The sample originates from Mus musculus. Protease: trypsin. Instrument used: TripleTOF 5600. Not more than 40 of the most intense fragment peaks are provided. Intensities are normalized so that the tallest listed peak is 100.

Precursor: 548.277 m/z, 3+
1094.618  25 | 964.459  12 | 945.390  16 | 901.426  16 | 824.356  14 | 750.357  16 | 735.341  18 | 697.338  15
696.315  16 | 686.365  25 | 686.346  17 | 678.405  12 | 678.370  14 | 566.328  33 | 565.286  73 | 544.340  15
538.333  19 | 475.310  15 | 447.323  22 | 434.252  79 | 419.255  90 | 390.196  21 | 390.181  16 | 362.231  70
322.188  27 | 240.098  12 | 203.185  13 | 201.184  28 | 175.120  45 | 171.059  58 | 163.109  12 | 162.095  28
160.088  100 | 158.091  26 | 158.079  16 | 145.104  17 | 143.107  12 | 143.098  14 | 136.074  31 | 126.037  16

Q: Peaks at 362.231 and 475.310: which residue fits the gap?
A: Gap: 113.079 | Match: leucine or isoleucine (L/I) | Residue mass: 113.084

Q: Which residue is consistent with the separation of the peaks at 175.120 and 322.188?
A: The gap is 147.068, which matches phenylalanine (F), residue mass 147.068.

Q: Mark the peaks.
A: 158.091 y(1)-NH3 | 175.120 y(1) | 322.188 y(2) | 362.231 b(1) | 447.323 a(2) | 475.310 b(2) | 544.340 b(3)-H2O | 696.315 y(5) | 824.356 y(6)

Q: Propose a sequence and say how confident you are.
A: [iTRAQ8plex]-GISQEQMNEFR, probability 0.99

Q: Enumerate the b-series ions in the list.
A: b1 and b2.